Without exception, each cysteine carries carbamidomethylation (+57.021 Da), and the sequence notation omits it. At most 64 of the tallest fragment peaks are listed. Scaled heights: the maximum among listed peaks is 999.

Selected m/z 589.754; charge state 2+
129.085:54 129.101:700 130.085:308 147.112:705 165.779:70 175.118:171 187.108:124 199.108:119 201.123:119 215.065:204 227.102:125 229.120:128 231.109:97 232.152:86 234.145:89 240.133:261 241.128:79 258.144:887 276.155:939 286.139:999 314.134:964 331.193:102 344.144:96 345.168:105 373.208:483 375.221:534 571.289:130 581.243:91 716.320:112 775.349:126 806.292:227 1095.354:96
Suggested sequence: CDKTDADPEK (prob. 90%)
Modifications: only the fixed ones; Theoretical neutral mass: 1177.4921 Da; Backbone bonds with an ion: 4 of 9; Protein match: Translation initiation factor IF-2, mitochondrial (Mtif2, Q91YJ5); Location: 290-299; Taxon: Mus musculus; Observed mass: 1177.493 Da; Order not fixed by the main ion series: C1-K3, T4-D7
Ions assigned:
129.085 54 ?
129.101 700 y1-H2O
130.085 308 y1-NH3
147.112 705 y1
165.779 70 ?
175.118 171 ?
187.108 124 ?
199.108 119 internal PE-CO
201.123 119 ?
215.065 204 ?
227.102 125 internal PE
229.120 128 ?
231.109 97 ?
232.152 86 ?
234.145 89 ?
240.133 261 ?
241.128 79 ?
258.144 887 y2-H2O
276.155 939 y2
286.139 999 ?
314.134 964 ?
331.193 102 ?
344.144 96 ?
345.168 105 ?
373.208 483 y3
375.221 534 ?
571.289 130 ?
581.243 91 precursor-NH3^2+
716.320 112 ?
775.349 126 y7
806.292 227 b7
1095.354 96 ?

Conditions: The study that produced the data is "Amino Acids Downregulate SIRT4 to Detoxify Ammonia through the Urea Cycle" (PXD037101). Taxon: Mus musculus. Conditions of this sample: material: liver; extract: carbamyl-lysine peptide immunoenrichment. Enzymatic digestion was performed using trypsin. Instrument and fragmentation method: Orbitrap Fusion Lumos, HCD.